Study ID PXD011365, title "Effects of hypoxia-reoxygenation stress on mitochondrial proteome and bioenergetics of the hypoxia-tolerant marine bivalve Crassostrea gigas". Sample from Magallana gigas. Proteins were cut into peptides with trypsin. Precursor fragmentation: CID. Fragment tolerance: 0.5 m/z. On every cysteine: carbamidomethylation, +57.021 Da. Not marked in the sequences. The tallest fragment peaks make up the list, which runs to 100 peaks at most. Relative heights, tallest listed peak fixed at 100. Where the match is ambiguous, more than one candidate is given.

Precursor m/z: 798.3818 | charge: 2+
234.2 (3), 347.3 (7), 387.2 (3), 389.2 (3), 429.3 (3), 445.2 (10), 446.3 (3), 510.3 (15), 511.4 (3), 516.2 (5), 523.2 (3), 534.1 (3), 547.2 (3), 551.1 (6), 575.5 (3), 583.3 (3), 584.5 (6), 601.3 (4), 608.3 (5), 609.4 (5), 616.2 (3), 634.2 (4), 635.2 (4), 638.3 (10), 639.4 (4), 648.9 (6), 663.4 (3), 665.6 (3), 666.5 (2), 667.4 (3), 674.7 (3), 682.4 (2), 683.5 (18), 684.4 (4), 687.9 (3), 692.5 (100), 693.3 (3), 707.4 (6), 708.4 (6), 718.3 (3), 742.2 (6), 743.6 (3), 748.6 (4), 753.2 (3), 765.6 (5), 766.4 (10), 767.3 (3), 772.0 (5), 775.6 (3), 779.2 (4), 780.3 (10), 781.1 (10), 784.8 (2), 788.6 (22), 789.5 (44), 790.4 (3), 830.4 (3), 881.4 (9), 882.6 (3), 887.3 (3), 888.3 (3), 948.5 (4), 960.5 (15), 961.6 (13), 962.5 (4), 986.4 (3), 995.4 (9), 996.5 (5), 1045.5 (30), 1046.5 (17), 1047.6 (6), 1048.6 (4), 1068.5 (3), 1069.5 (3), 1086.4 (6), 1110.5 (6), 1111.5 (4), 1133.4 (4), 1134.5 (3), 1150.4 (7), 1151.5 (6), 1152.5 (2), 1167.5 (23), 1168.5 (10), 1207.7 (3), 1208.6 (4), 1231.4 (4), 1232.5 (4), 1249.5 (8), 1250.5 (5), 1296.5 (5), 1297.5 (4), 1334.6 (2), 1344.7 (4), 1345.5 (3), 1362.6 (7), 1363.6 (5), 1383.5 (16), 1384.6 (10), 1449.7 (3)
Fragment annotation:
* 234.2 = y2
* 347.3 = y3
* 510.3 = y4
* 638.3 = y5
* 766.4 = y6
* 881.4 = y7
* 995.4 = y8
* 1110.5 = y9
* 1167.5 = y10
* 1296.5 = y11
* 1383.5 = y12
* 692.5 = y12^2
* 429.3 = b4
* 601.3 = b6
* 830.4 = b8
* 1086.4 = b10
* 1249.5 = b11
* 1362.6 = b12
* 1449.7 = b13
* 1150.4 = y10-NH3
* 683.5 = y12-H2O^2
* 583.3 = b6-H2O
* 1068.5 = b10-H2O
* 1231.4 = b11-H2O
* 1232.5 = b11-NH3
* 1334.6 = a12
* 789.5 = p-H2O^2
* 511.4 = y4 iso1
* 639.4 = y5 iso1
* 767.3 = y6 iso1
* 882.6 = y7 iso1
* 996.5 = y8 iso1
* 1111.5 = y9 iso1
* 1151.5 = y10-NH3 iso1
* 1168.5 = y10 iso1
* 1250.5 = b11 iso1
* 1297.5 = y11 iso1
* 1363.6 = b12 iso1
* 1384.6 = y12 iso1
Peptide call: LVSEGDNDQQYLSK
Chance of being right: 0.99
Also possible: none
Modifications: none; Precursor error: +1.0 ppm; Backbone bonds with an ion: 12 of 13; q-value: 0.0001; Order taken from the database: L1-V2